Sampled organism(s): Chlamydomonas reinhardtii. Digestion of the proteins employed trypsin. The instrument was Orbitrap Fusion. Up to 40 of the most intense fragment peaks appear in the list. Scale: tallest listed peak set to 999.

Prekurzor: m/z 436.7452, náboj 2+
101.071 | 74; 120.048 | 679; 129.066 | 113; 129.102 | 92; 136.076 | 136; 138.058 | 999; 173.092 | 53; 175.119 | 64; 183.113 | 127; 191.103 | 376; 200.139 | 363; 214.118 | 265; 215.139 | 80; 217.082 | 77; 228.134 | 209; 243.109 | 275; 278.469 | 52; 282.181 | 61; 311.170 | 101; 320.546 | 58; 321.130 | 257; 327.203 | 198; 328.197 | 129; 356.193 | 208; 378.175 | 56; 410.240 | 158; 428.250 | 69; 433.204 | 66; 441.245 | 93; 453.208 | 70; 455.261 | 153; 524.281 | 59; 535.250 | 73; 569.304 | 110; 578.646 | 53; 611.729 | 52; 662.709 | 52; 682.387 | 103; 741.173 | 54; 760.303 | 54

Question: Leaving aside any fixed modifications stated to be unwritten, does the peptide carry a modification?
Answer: Negative.

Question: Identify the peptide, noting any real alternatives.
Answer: GANIVNITA
Assignment confidence: 99%

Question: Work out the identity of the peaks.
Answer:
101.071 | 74 a2; 120.048 | 679 ?; 129.066 | 113 b2; 129.102 | 92 ?; 136.076 | 136 ?; 138.058 | 999 ?; 173.092 | 53 y2-H2O; 175.119 | 64 ?; 183.113 | 127 ?; 191.103 | 376 y2; 200.139 | 363 ?; 214.118 | 265 ?; 215.139 | 80 ?; 217.082 | 77 ?; 228.134 | 209 ?; 243.109 | 275 b3; 278.469 | 52 ?; 282.181 | 61 ?; 311.170 | 101 ?; 320.546 | 58 ?; 321.130 | 257 ?; 327.203 | 198 internal-NIV; 328.197 | 129 a4; 356.193 | 208 b4; 378.175 | 56 ?; 410.240 | 158 ?; 428.250 | 69 internal-VNIT; 433.204 | 66 ?; 441.245 | 93 internal-NIVN; 453.208 | 70 ?; 455.261 | 153 b5; 524.281 | 59 ?; 535.250 | 73 ?; 569.304 | 110 b6; 578.646 | 53 ?; 611.729 | 52 ?; 662.709 | 52 ?; 682.387 | 103 b7; 741.173 | 54 ?; 760.303 | 54 ?

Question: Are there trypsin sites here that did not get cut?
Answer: Missed sites: 0.

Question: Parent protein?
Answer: Malonyl-CoA:ACP transacylase (MAT) domain-containing protein (CHLRE_14g621650v5, A0A2K3CY26), residues 341 to 349.